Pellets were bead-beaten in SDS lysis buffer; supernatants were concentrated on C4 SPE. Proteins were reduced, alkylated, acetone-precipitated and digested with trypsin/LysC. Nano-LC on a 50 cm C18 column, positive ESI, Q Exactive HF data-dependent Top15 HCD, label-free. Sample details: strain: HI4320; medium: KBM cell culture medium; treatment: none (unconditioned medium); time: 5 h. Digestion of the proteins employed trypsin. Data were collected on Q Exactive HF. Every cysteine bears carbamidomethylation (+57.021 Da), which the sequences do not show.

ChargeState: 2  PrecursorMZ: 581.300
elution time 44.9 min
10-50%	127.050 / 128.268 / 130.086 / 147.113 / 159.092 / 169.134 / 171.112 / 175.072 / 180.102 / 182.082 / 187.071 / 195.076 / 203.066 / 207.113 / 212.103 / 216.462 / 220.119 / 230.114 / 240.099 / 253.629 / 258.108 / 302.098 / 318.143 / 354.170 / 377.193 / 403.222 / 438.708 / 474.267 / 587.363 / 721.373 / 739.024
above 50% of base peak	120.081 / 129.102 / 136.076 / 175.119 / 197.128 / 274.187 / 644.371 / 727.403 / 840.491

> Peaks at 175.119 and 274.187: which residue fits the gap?
Observed 99.068, residue mass 99.068, matched to valine (V).

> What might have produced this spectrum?
#1 QEIM[+15.9949]GLAEVR, probability 0.99

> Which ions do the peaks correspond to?
y1 (175.119) | a2 (230.114) | b2-H2O (240.099) | b2 (258.108) | y2 (274.187) | b3-NH3 (354.170) | y4 (474.267) | y6 (644.371) | y8-CH4SO (840.491)

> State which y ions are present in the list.
y1, y2, y4 and y6.

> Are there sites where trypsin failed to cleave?
There are none.

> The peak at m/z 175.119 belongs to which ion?
The peak at m/z 175.119 is the ion y1, which here means the last residue (R), charge 1+.

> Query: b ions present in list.
b2.